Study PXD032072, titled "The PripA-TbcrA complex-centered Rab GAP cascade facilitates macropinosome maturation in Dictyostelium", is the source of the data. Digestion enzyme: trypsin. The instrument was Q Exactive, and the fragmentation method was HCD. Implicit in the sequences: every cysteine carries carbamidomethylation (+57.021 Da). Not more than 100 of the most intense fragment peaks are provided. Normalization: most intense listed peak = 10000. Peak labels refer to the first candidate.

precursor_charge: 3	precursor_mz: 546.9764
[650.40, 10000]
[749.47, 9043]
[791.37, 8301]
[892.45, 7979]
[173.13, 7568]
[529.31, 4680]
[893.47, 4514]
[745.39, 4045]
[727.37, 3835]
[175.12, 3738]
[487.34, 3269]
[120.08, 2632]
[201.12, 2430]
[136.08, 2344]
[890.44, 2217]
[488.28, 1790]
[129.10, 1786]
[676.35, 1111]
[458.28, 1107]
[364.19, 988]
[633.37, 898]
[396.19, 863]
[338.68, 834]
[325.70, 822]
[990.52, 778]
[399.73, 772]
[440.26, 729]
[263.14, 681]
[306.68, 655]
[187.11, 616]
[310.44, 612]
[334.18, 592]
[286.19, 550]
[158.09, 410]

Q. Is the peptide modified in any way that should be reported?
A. Yes, list oxidation on M6.

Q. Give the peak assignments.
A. 175.12: y1, 487.34: y4, 650.40: y5, 325.70: y5++, 749.47: y6, 458.28: b4, 529.31: b5, 676.35: b6, 338.68: b6++, 791.37: b7, 396.19: b7++, 890.44: b8, 158.09: y1-NH3, 286.19: y2-NH3, 633.37: y5-NH3, 440.26: b4-H2O, 727.37: b7-CH4SO, 173.13: TV-CO internal, 201.12: TV internal, 263.14: VY internal, 334.18: VYA internal, 136.08: imm Y

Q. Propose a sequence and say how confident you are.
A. RTVTAM[+15.9949]DVVYALKR
Estimated probability: 0.99
Not ruled out: none

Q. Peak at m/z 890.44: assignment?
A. The ion b8 gives the peak at m/z 890.44; it corresponds to the first 8 residues (RTVTAMDV), charge 1+.